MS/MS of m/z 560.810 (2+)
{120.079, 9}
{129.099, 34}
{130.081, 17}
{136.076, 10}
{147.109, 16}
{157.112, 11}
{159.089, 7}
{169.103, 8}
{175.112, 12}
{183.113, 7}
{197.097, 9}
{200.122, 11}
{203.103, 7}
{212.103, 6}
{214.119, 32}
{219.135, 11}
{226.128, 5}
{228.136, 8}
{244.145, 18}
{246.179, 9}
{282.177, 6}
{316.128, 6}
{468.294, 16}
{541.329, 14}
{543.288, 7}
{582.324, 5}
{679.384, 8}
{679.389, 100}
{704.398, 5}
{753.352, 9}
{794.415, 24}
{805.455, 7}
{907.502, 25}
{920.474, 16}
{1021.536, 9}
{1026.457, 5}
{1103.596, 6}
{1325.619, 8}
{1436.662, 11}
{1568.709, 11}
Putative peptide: VNLDPNPPVR (high, 99%)
Formula: C49H81N15O15
Matched intensity: 38%
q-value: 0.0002
Specificity: one end was not made by the enzyme
Stretches of unproven order: P5-N6, P7-R10
Peak labels:
| m/z | ion |
|---|---|
| 468.294 | y4 |
| 679.389 | y6 |
| 794.415 | y7 |
| 907.502 | y8 |
| 1021.536 | y9 |
| 214.119 | b2 |

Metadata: Peptides were generated by digestion with trypsin.